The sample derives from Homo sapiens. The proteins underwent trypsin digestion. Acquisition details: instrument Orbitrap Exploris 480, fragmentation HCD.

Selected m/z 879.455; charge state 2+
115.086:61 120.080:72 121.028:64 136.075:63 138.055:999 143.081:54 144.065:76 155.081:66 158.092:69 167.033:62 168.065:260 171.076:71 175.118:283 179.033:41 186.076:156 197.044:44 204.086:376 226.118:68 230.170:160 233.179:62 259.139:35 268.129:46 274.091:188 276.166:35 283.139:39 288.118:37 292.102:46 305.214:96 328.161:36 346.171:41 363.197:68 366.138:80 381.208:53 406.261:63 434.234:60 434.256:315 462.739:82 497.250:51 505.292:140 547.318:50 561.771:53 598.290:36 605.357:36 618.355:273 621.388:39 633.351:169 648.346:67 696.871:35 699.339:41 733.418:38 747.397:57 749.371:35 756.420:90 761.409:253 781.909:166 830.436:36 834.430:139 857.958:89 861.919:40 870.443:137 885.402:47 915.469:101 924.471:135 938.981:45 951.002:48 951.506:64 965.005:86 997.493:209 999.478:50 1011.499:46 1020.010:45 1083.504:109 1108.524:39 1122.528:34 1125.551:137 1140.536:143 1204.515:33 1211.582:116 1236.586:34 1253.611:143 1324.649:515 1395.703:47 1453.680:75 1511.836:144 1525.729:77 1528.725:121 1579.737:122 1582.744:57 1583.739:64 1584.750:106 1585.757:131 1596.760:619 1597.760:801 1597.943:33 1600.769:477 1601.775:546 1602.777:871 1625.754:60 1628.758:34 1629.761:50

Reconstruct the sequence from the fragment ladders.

Since the precursor at m/z 879.455 has charge 2+, its neutral mass is 1756.895 Da.

y series | from C-terminus | start H2O + H+ (19.018):
y1 175.118: +156.100 = R
y2 276.166: +101.048 = T
y3 363.197: +87.031 = S
y4 434.234: +71.037 = A
y5 547.318: +113.084 = L/I
y6 618.355: +71.037 = A
y7 747.397: +129.042 = E
y8 834.430: +87.033 = S
y9 997.493: +163.063 = Y
y10 1125.551: +128.058 = Q
y11 1253.611: +128.060 = Q
Difference between MH+ and the last y ion: 504.29 = possibly A + E, after taking off the terminal +304.21 (order not shown)

b ladder as read from the N-terminus, with a proton (1.007) as the base:
b1 434.256: +433.249 = E with the terminal +304.21
b2 505.292: +71.036 = A
b3 633.351: +128.059 = Q
b4 761.409: +128.058 = Q
b5 924.471: +163.062 = Y
b6 1011.499: +87.028 = S
b7 1140.536: +129.037 = E
b8 1211.582: +71.046 = A
b10 1395.703: +184.121 = possibly A + L/I (order not shown)
Step from the last b ion to MH+ less water: 344.19 = a gap that this step does not resolve

Calculated mass 1756.892 Da; matched peptide (+304.21)-EAQQYSEALASTR. Caveat: nothing in these steps tells L from I.

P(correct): 0.99
Interpreted peaks:
b1: 434.256
y1: 175.118
y6: 618.355
b4: 761.409
y9: 997.493
b3: 633.351
b7: 1140.536
y11: 1253.611
b2: 505.292
y8: 834.430
precursor-H2O 2+: 870.443
y10: 1125.551
b5: 924.471
b8: 1211.582
intact tag: 305.214
y1-NH3: 158.092
y3: 363.197
Y immonium: 136.075
a1: 406.261
y4: 434.234
y7: 747.397
y5: 547.318
b10: 1395.703
b6: 1011.499
y3-NH3: 346.171
y10-NH3: 1108.524
a4: 733.418
internal SEA: 288.118
a3: 605.357
internal AQQ: 328.161
y2-NH3: 259.139
y2: 276.166
y11-NH3: 1236.586
b7-H2O: 1122.528